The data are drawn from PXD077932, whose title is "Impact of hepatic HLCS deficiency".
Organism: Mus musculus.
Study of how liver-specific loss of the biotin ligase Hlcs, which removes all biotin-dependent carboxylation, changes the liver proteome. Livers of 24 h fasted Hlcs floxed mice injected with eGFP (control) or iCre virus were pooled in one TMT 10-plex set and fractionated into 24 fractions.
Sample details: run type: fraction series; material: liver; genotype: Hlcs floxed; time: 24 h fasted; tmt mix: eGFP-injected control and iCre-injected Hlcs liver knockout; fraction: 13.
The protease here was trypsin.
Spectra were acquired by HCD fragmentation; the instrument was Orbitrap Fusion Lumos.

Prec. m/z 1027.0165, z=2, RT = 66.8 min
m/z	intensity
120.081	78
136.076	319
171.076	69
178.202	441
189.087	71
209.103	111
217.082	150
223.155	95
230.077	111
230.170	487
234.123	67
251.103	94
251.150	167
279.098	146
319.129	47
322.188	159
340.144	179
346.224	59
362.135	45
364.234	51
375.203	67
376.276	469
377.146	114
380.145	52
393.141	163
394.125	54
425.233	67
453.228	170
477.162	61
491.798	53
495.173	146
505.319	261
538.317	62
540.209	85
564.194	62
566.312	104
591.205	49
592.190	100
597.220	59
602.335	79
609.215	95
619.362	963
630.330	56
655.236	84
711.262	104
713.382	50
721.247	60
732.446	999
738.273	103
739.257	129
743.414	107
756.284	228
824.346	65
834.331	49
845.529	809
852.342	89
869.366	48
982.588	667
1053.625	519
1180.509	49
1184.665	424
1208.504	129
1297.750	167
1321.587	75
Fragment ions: y1 +K(tmt) (376.276), y2 +E (505.319), y3 +N (619.362), y4 +I (732.446), y5 +L (845.529), y6 +H (982.588), y7 +A (1053.625), y8 +M (1184.665), y9 +L (1297.750), b2 +TD (217.082), b3 +Y (380.145), b4 +D (495.173), b5 +N (609.215), b6 +F (756.284), b7 +L (869.366), b10 +MAH (1208.504), b11 +L (1321.587), y3-NH3 (602.335), b3-H2O (362.135), b4-H2O (477.162), b5-H2O (591.205), b5-NH3 (592.190), b6-H2O (738.273), b6-NH3 (739.257), b7-NH3 (852.342), a2 (189.087), a10 (1180.509), int AH (209.103), int HL-CO (223.155), int DN (230.077), int DY-CO (251.103), int HL (251.150), int DY (279.098), int AHL (322.188), int MAH (340.144), int HLI (364.234), int NFL (375.203), int DNF (377.146), int YDN (393.141), int DYD (394.125), int LMAH (453.228), int YDNF (540.209), immonium F (120.081), immonium Y (136.076), tag ion (230.170)
Suggested sequence: TDYDNFLMAHLINEK(tmt)
Probability correct: 0.99
Other candidates: none in contention
Theoretical neutral mass: 2052.0189 Da
Intensity explained: 85%
Bond coverage: 13 of 14
Stretches of unproven order: T1-D2